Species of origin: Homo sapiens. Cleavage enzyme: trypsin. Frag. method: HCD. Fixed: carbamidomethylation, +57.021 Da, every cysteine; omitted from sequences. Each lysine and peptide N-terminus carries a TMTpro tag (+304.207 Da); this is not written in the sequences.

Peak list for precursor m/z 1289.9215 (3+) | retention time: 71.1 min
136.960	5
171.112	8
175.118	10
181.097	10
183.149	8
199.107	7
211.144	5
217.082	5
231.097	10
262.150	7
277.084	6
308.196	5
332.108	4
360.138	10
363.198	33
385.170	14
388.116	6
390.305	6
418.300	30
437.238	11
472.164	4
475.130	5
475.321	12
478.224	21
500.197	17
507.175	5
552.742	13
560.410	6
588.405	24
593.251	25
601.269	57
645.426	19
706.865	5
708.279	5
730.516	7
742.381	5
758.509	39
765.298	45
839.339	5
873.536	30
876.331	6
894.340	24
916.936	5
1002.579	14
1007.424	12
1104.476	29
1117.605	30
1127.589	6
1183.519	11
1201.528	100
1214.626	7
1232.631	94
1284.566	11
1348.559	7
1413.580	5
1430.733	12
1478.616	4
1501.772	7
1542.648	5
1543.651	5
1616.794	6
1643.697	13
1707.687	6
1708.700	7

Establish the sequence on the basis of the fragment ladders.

The precursor appears at m/z 1289.9215 with charge 3+; its neutral mass is 3866.743 Da.

The y ladder begins at 19.018 (water plus a proton) and is read from the C-terminus:
y1 175.118: +156.100 = R
y2 262.150: +87.032 = S
y3 363.198: +101.048 = T
y4 478.224: +115.026 = D
y5 593.251: +115.027 = D
y6 708.279: +115.028 = D
y7 765.298: +57.019 = G
y8 894.340: +129.042 = E
y9 1007.424: +113.084 = L/I
y10 1104.476: +97.052 = P
y11 1201.528: +97.052 = P
y12 1348.559: +147.031 = M(+15.99)
y? 1707.687: +359.128 = a gap, left open
Step from the last y ion to MH+: 2160.06 = a gap, left open

b series, read from the N-terminus, beginning at a proton (1.007):
b1 418.300: +417.293 = L/I with the terminal +304.21
b2 475.321: +57.021 = G
b3 588.405: +113.084 = L/I
b4 645.426: +57.021 = G
b5 758.509: +113.083 = L/I
b6 873.536: +115.027 = D
b7 1002.579: +129.043 = E
b8 1117.605: +115.026 = D
b9 1232.631: +115.026 = D
b11 1430.733: +198.102 = tentatively P + T, order unknown
b12 1501.772: +71.039 = A
b13 1616.794: +115.022 = D

b 1616.794 plus y 1707.687 differs from the neutral mass plus two protons by 544.28 = a gap, left open

Putting the steps together: LGLGLDEDD<198.102>AD<544.28><359.128>M(ox)PPLEGDDDTSR. This is not a full sequence. Mass does not tell L from I, so L stands for either.

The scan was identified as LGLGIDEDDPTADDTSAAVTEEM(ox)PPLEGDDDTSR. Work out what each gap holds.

198.102 Da is PT, whose residues add up to 198.100.
544.28 Da is DTSAAV, whose residues add up to 544.249.
359.128 Da is TEE, whose residues add up to 359.133.
Whole peptide: calculated 3866.734 Da, measured 3866.743.

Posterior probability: 0.99
Labelled peaks:
  171.112 internal-GL
  175.118 y1
  181.097 internal-PT-H2O
  183.149 internal-PL-CO
  199.107 internal-PT
  211.144 internal-PL
  217.082 internal-DT
  231.097 internal-TE
  262.150 y2
  277.084 internal-EM(ox)
  308.196 internal-PPL
  332.108 internal-DDT
  360.138 internal-TEE
  363.198 y3
  385.170 internal-DPTA
  390.305 a1
  418.300 b1
  437.238 internal-PPLE
  475.130 internal-DEDD
  475.321 b2
  478.224 y4
  500.197 internal-PTADD
  507.175 internal-TEEM(ox)
  552.742 y10++
  560.410 a3
  588.405 b3
  593.251 y5
  601.269 y11++
  645.426 b4
  708.279 y6
  730.516 a5
  758.509 b5
  765.298 y7
  873.536 b6
  876.331 y8-H2O
  894.340 y8
  1002.579 b7
  1007.424 y9
  1104.476 y10
  1117.605 b8
  1183.519 y11-H2O
  1201.528 y11
  1214.626 b9-H2O
  1232.631 b9
  1284.566 y12-CH4SO
  1348.559 y12
  1430.733 b11
  1501.772 b12
  1542.648 y14-CH4SO
  1543.651 y14-CH4SO isotope
  1616.794 b13
  1643.697 y15-CH4SO
  1707.687 y15
  1708.700 y15 isotope